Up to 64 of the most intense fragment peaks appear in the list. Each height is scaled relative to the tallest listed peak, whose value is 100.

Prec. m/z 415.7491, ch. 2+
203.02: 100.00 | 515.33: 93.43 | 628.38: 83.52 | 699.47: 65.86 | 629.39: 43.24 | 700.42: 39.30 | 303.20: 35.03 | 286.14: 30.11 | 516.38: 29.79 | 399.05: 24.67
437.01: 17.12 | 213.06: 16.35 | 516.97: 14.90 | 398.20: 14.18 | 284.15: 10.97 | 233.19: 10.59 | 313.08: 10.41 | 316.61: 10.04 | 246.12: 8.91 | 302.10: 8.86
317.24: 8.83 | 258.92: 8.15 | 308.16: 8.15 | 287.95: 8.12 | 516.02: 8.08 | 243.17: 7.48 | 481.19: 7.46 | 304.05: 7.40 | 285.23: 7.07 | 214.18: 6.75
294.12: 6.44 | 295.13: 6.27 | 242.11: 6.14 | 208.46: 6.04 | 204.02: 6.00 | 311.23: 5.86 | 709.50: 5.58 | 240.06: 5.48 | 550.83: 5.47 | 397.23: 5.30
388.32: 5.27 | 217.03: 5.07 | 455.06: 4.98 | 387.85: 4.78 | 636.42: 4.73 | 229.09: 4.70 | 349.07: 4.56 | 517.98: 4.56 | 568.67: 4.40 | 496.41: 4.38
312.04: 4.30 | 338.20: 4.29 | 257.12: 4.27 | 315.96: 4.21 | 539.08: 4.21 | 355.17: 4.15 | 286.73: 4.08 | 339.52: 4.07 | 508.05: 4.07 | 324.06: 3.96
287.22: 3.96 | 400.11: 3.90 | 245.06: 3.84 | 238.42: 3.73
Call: MALVIGAR
Match probability: 0.99
Other contenders: -
Mods: none | Elemental formula: C36H67N11O9S | Calculated monoisotopic mass: 829.4844 Da | Precursor mass error: -0.9 ppm | Share of listed intensity explained: 56% | Cleavages seen: 5 of 7 | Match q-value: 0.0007 | Precursor neutral mass: 829.484 Da | Stretches of unproven order: V4-I5, A7-R8
Peak labels:
203.02: 100.00 (b2) | 515.33: 93.43 (y5) | 628.38: 83.52 (y6) | 699.47: 65.86 (y7) | 629.39: 43.24 (y6 iso1) | 700.42: 39.30 (y7 iso1) | 303.20: 35.03 (y3) | 286.14: 30.11 (y3-NH3) | 516.38: 29.79 (?) | 399.05: 24.67 (?)
437.01: 17.12 (?) | 213.06: 16.35 (?) | 516.97: 14.90 (?) | 398.20: 14.18 (?) | 284.15: 10.97 (?) | 233.19: 10.59 (?) | 313.08: 10.41 (?) | 316.61: 10.04 (?) | 246.12: 8.91 (y2) | 302.10: 8.86 (?)
317.24: 8.83 (?) | 258.92: 8.15 (?) | 308.16: 8.15 (?) | 287.95: 8.12 (?) | 516.02: 8.08 (?) | 243.17: 7.48 (?) | 481.19: 7.46 (?) | 304.05: 7.40 (?) | 285.23: 7.07 (?) | 214.18: 6.75 (?)
294.12: 6.44 (?) | 295.13: 6.27 (?) | 242.11: 6.14 (?) | 208.46: 6.04 (?) | 204.02: 6.00 (?) | 311.23: 5.86 (?) | 709.50: 5.58 (?) | 240.06: 5.48 (?) | 550.83: 5.47 (?) | 397.23: 5.30 (b4-H2O)
388.32: 5.27 (?) | 217.03: 5.07 (?) | 455.06: 4.98 (?) | 387.85: 4.78 (?) | 636.42: 4.73 (?) | 229.09: 4.70 (y2-NH3) | 349.07: 4.56 (?) | 517.98: 4.56 (?) | 568.67: 4.40 (?) | 496.41: 4.38 (?)
312.04: 4.30 (?) | 338.20: 4.29 (?) | 257.12: 4.27 (?) | 315.96: 4.21 (?) | 539.08: 4.21 (?) | 355.17: 4.15 (?) | 286.73: 4.08 (?) | 339.52: 4.07 (?) | 508.05: 4.07 (?) | 324.06: 3.96 (?)
287.22: 3.96 (?) | 400.11: 3.90 (?) | 245.06: 3.84 (?) | 238.42: 3.73 (?)

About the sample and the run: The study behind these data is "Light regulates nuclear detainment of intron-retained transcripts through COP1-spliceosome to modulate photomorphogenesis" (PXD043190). Derived from Arabidopsis thaliana. Immunoprecipitation of tagged DCS proteins, on-bead Lys-C/trypsin digestion, StageTip cleanup; Easy-nLC 1200 with a 35 cm C18 column, 75 min gradient; Orbitrap Eclipse DDA with HCD fragmentation and ion-trap MS2. The sample: genotype: DCS5 overexpression (YFP tag); treatment: immunoprecipitation bait DCS5 (YFP tag). The protease used was trypsin. Fragmented by HCD. Fragment masses are of low resolution, good to about 0.5 m/z.